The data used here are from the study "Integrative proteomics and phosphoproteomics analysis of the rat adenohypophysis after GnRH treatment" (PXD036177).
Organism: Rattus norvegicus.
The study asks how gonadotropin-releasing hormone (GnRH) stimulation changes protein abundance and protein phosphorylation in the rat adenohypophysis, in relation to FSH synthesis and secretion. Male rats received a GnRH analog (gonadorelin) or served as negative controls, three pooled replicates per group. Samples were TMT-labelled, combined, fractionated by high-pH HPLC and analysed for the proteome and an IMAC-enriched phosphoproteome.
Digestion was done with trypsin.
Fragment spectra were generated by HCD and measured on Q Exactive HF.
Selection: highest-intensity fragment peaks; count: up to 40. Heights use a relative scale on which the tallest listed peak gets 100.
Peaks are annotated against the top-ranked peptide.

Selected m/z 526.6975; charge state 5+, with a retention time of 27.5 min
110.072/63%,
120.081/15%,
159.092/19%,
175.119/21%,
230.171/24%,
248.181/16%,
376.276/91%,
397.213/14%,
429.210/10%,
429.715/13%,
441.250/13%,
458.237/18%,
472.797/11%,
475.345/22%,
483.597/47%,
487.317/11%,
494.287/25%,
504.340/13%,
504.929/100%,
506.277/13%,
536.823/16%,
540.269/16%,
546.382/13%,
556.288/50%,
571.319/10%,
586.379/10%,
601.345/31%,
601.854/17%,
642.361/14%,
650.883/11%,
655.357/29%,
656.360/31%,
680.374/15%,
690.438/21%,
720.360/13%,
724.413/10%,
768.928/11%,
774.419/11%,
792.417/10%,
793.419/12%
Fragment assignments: [(376.276, "y1 +K[+229.1629]"), (504.340, "y2 +Q"), (472.797, "b4++"), (536.823, "b5++ +Q"), (601.345, "b6++ +E"), (650.883, "b7++ +V"), (724.413, "b8++ +F"), (642.361, "b13+++"), (680.374, "b14+++ +N"), (487.317, "y2-NH3"), (656.360, "y10-H2O++"), (110.072, "imm H"), (120.081, "imm F"), (230.171, "whole tag")]
Candidate peptides: {"[+229.1629]-VK[+229.1629]EEQEVFVHSGPNSQK[+229.1629]": "very high, 99%"}
PTMs: a TMT 6/10/11-plex tag on the N-terminus, a TMT 6/10/11-plex tag on K2 and a TMT 6/10/11-plex tag on K17 | Formula: C108[13C]12H192N27[15N]3O35 | Matched intensity: 39% | Source protein: A-kinase anchor protein 12 (Akap12, Q5QD51) | Taxon: Rattus norvegicus | Observed mass: 2628.451 Da | Residues whose order the peaks leave open: V1-E4, V9-P13